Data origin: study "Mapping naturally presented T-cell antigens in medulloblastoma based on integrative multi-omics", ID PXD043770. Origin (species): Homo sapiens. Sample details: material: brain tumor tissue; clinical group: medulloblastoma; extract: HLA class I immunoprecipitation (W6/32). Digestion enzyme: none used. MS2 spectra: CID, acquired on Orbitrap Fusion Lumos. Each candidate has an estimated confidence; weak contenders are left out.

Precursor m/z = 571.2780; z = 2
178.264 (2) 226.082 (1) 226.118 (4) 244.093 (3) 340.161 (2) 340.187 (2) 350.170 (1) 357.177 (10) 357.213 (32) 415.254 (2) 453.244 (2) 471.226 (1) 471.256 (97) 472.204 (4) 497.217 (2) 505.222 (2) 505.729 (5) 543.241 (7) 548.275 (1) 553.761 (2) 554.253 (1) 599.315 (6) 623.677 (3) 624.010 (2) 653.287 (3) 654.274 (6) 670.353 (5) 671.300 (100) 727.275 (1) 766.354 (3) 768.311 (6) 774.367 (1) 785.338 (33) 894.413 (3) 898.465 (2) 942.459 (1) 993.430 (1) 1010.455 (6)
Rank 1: NEIDAQNPQI
Confidence: 99%
Formula: C47H76N14O19
Monoisotopic mass: 1140.5411 Da
Precursor error: +0.3 ppm
Intensity explained: 91%
Taxon: Homo sapiens
Precursor neutral mass: 1140.541 Da
Stretches of unproven order: N1-E2, P8-Q9
Annotated peaks: b2-18 226.08, internal PQ 226.12, b2 244.09, internal QNP 340.16, y3-17 340.19, b3 357.18, y3 357.21, y4-18 453.24, y4 471.26, b4 472.20, b5 543.24, y5 599.32, b6-18 653.29, b6-17 654.27, y6 670.35, b6 671.30, b7-17 768.31, b7 785.34, y8 898.47, b9-17 993.43, b9 1010.46